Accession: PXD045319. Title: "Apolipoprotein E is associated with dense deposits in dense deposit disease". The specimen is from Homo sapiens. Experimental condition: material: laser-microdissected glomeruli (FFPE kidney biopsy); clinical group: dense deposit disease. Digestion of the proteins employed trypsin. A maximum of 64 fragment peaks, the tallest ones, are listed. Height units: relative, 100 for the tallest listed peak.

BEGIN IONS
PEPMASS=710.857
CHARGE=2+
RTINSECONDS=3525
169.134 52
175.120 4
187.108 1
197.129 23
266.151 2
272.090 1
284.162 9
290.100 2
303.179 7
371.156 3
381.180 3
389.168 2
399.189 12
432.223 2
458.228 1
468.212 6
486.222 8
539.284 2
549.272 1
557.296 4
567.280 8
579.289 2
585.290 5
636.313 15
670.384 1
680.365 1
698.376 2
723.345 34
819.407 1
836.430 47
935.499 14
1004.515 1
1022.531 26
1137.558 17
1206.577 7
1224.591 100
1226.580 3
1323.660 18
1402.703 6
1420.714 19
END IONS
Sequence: PVSDSVLSGFEQR (confidence 99%)
Modifications: none; Molecular formula: C61H97N17O22; Matched intensity: 97%; Protein's organism: Homo sapiens; Observed mass: 1419.699 Da; Order taken from the database: none
Fragment matches:
  169.134 a2
  175.120 y1
  187.108 internal-VS
  197.129 b2
  266.151 b3-H2O
  272.090 internal-SDS-H2O
  284.162 b3
  290.100 internal-SDS
  303.179 y2
  381.180 b4-H2O
  389.168 internal-VSDS
  399.189 b4
  432.223 y3
  458.228 a5
  468.212 b5-H2O
  486.222 b5
  557.296 a6
  567.280 b6-H2O
  579.289 y4
  585.290 b6
  636.313 y5
  670.384 a7
  680.365 b7-H2O
  698.376 b7
  723.345 y6
  819.407 y7-NH3
  836.430 y7
  935.499 y8
  1004.515 y9-H2O
  1022.531 y9
  1137.558 y10
  1206.577 y11-H2O
  1224.591 y11
  1323.660 y12
  1420.714 precursor